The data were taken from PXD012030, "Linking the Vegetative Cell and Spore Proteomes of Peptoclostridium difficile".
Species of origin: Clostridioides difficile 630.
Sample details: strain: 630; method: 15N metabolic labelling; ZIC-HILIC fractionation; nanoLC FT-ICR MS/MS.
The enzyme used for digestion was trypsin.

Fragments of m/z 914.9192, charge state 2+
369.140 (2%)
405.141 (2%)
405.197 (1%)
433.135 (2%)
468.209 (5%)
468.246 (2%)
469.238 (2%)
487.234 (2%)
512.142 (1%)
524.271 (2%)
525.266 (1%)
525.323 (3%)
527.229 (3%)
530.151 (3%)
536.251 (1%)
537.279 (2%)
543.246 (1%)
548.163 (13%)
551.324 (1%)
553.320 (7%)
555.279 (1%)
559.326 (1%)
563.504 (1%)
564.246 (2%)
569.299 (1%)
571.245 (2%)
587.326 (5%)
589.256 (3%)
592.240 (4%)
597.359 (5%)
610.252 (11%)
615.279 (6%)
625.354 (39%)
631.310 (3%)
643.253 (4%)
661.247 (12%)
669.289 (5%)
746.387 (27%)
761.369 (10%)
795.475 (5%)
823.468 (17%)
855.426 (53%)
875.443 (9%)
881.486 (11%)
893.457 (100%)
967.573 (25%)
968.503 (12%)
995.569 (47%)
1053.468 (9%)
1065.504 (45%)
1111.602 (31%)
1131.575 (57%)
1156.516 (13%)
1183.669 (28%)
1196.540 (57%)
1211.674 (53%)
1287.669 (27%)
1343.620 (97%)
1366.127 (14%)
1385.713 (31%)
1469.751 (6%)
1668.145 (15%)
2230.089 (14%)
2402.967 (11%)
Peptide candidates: {"EQEVFMGDFPLMTER": "90%"}
Modified residues: none
Elemental formula: C80H121N19O26S2
Calculated monoisotopic mass: 1827.8172 Da
Error: +3.7 ppm
Explained intensity: 36%
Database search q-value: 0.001
Protein's organism: Clostridioides difficile
Fragment ions:
* 536.251 = y4
* 746.387 = y6
* 893.457 = y7
* 1065.504 = y9
* 1196.540 = y10
* 1343.620 = y11
* 875.443 = y7-H2O
* 369.140 = b3-H2O
* 468.209 = b4-H2O
* 615.279 = b5-H2O